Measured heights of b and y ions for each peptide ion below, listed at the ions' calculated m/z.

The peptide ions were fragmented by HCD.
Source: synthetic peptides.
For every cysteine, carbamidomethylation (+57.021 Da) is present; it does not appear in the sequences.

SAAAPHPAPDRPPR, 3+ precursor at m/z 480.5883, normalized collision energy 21
    159.076(12) "b2"
    230.114(24) "b3"
    263.166(4) "y4^2+"
    301.151(15) "b4"
    369.224(1) "y3"
    398.203(1) "b5"
    404.725(1) "y7^2+"
    453.251(16) "y8^2+"
    521.781(5) "y9^2+"
    525.326(1) "y4"
    535.262(3) "b6"
    536.270(1) "b11^2+"
    570.307(100) "y10^2+"
    605.826(15) "y11^2+"
    633.323(1) "b13^2+"
    641.344(34) "y12^2+"
    676.863(1) "y13^2+"
    703.352(1) "b8"
    905.495(1) "y8"
    915.432(1) "b10"

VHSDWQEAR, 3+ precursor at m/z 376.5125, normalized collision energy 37
    175.119(66) "y1"
    237.135(100) "b2"
    246.156(91) "y2"
    313.140(1) "b5^2+"
    324.167(12) "b3"
    375.199(74) "y3"
    439.194(25) "b4"
    441.691(1) "b7^2+"
    503.257(16) "y4"
    625.273(4) "b5"

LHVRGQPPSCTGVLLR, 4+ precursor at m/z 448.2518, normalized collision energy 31
    175.119(26) "y1"
    201.147(5) "y3^2+"
    250.681(2) "y4^2+"
    251.150(18) "b2"
    263.489(1) "b7^3+"
    288.203(31) "y2"
    295.840(1) "b8^3+"
    324.851(5) "b9^3+"
    329.716(1) "y6^2+"
    346.204(35) "b6^2+"
    350.219(2) "b3"
    394.730(44) "b7^2+"
    401.287(100) "y3"
    443.256(15) "b8^2+"
    486.772(32) "b9^2+"
    500.355(34) "y4"
    501.774(2) "y9^2+"
    506.320(2) "b4"
    550.300(1) "y10^2+"
    557.377(63) "y5"
    566.788(6) "b10^2+"
    645.822(9) "b12^2+"
    658.425(18) "y6"
    691.400(50) "b6"
    788.453(2) "b7"
    972.537(4) "b9"

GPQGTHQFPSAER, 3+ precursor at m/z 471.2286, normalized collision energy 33
    155.081(24) "b2"
    175.119(21) "y1"
    280.145(20) "y5^2+"
    283.140(4) "b3"
    304.162(5) "y2"
    353.667(5) "b7^2+"
    375.199(5) "y3"
    462.231(18) "y4"
    486.238(15) "y8^2+"
    559.283(100) "y5"
    565.273(16) "y10^2+"
    706.352(41) "y6"
    834.410(22) "y7"

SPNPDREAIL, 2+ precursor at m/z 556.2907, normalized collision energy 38
    132.102(14) "y1"
    185.092(20) "b2"
    245.186(4) "y2"
    299.135(3) "b3"
    398.683(5) "b7^2+"
    407.227(2) "y7^2+"
    434.201(4) "b8^2+"
    512.775(1) "y9^2+"
    601.367(16) "y5"
    667.316(3) "b6"
    716.394(6) "y6"
    796.358(11) "b7"
    813.446(100) "y7"
    867.396(26) "b8"
    927.489(33) "y8"
    980.480(5) "b9"

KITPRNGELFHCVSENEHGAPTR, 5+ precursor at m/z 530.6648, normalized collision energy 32
    175.119(30) "y1"
    242.186(3) "b2"
    276.167(1) "y2"
    319.672(38) "y6^2+"
    343.234(2) "b3"
    373.219(36) "y3"
    384.193(2) "y7^2+"
    431.907(8) "b11^3+"
    441.215(9) "y8^2+"
    444.257(18) "y4"
    448.751(3) "b8^2+"
    452.870(4) "y12^3+"
    485.250(8) "b12^3+"
    498.557(32) "y13^3+"
    501.278(100) "y5"
    505.293(9) "b9^2+"
    518.273(5) "b13^3+"
    547.284(3) "b14^3+"
    547.579(4) "y14^3+"
    549.252(54) "y10^2+"
    578.827(9) "b10^2+"
    585.274(8) "y15^3+"
    590.298(4) "b15^3+"
    598.786(42) "y11^2+"
    628.312(4) "b16^3+"
    638.337(23) "y6"
    647.357(10) "b11^2+"
    671.327(3) "b17^3+"
    678.802(36) "y12^2+"
    747.331(12) "y13^2+"
    767.379(3) "y7"
    769.694(4) "y20^3+"
    884.944(2) "b15^2+"
    941.965(3) "b16^2+"
    1097.497(5) "y10"

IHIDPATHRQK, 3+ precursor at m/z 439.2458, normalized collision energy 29
    147.113(13) "y1"
    251.150(36) "b2"
    284.669(6) "y4^2+"
    335.193(5) "y5^2+"
    370.712(4) "y6^2+"
    419.238(100) "y7^2+"
    476.752(14) "y8^2+"
    479.261(19) "b4"
    533.294(30) "y9^2+"
    568.331(10) "y4"
    601.823(17) "y10^2+"
    669.379(11) "y5"
    837.469(8) "y7"

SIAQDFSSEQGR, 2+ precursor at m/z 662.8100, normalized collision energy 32
    175.119(12) "y1"
    201.123(49) "b2"
    232.140(8) "y2"
    272.160(11) "b3"
    360.199(13) "y3"
    400.219(2) "b4"
    489.242(7) "y4"
    515.246(3) "b5"
    527.233(3) "y9^2+"
    562.752(2) "y10^2+"
    576.274(21) "y5"
    663.306(100) "y6"
    810.374(36) "y7"
    925.401(51) "y8"
    1053.460(17) "y9"
    1124.497(32) "y10"

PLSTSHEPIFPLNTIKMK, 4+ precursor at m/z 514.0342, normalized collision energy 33
    147.113(69) "y1"
    211.144(100) "b2"
    278.153(31) "y2"
    312.161(32) "b6^2+"
    376.682(35) "b7^2+"
    406.248(45) "y3"
    425.209(82) "b8^2+"
    472.784(20) "y8^2+"
    481.751(77) "b9^2+"
    546.318(20) "y9^2+"
    552.304(17) "y14^3+"
    555.285(28) "b10^2+"
    620.380(21) "y5"
    734.423(69) "y6"
    847.507(25) "y7"
    944.560(25) "y8"
    962.494(37) "b9"

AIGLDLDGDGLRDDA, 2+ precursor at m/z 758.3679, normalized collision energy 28
    185.128(66) "b2"
    242.150(68) "b3"
    355.234(15) "b4"
    470.261(44) "b5"
    476.210(20) "y4"
    646.315(44) "y6"
    666.307(18) "y13^2+"
    818.364(62) "y8"
    933.391(96) "y9"
    1046.475(54) "y10"
    1161.502(100) "y11"
    1331.607(82) "y13"

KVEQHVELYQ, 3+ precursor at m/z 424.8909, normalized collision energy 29
    147.076(49) "y1"
    228.171(2) "b2"
    310.140(3) "y2"
    311.669(8) "b5^2+"
    361.203(13) "b6^2+"
    425.725(100) "b7^2+"
    482.267(68) "b8^2+"
    552.266(2) "y4"
    563.798(8) "b9^2+"
    622.331(12) "b5"
    721.399(3) "b6"
    850.442(13) "b7"
    963.526(10) "b8"

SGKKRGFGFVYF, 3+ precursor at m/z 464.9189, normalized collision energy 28
    137.081(2) "b3^2+"
    145.061(1) "b2"
    166.086(50) "y1"
    273.156(1) "b3"
    329.150(12) "y2"
    381.224(1) "b7^2+"
    409.735(1) "b8^2+"
    483.269(21) "b9^2+"
    532.804(100) "b10^2+"
    614.335(65) "b11^2+"
    761.442(1) "b7"
    818.463(1) "b8"
    965.532(3) "b9"
    1064.600(3) "b10"

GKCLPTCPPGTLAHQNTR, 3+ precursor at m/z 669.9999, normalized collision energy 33
    175.119(28) "y1"
    186.124(26) "b2"
    328.167(3) "y5^2+"
    346.154(23) "b3"
    390.210(4) "y3"
    459.238(16) "b4"
    499.262(3) "y9^2+"
    518.268(10) "y4"
    547.789(31) "y10^2+"
    596.315(100) "y11^2+"
    655.327(20) "y5"
    676.330(16) "y12^2+"
    726.364(21) "y6"
    726.854(3) "y13^2+"
    775.381(26) "y14^2+"
    817.370(10) "b7"
    839.448(9) "y7"
    917.440(3) "b17^2+"
    997.517(10) "y9"
    1094.570(34) "y10"
    1191.623(41) "y11"
    1351.654(5) "y12"

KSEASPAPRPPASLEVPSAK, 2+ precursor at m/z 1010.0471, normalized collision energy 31
    147.113(5) "y1"
    216.134(2) "b2"
    218.150(10) "y2"
    305.182(5) "y3"
    345.177(2) "b3"
    402.235(100) "y4"
    416.214(2) "b4"
    501.303(15) "y5"
    503.246(7) "b5"
    630.346(2) "y6"
    671.336(3) "b7"
    695.378(2) "b14^2+"
    758.928(2) "y15^2+"
    759.899(21) "b15^2+"
    802.444(2) "y16^2+"
    809.433(20) "b16^2+"
    830.462(2) "y8"
    837.962(4) "y17^2+"
    857.960(4) "b17^2+"
    901.476(5) "b18^2+"
    901.499(5) "y9"
    902.484(3) "y18^2+"
    924.490(4) "b9"
    936.994(7) "b19^2+"
    946.000(8) "y19^2+"
    1095.604(3) "y11"
    1189.632(2) "b12"
    1348.758(4) "y13"
    1389.749(2) "b14"
    1516.848(11) "y15"
    1518.791(29) "b15"
    1603.880(3) "y16"
    1617.859(34) "b16"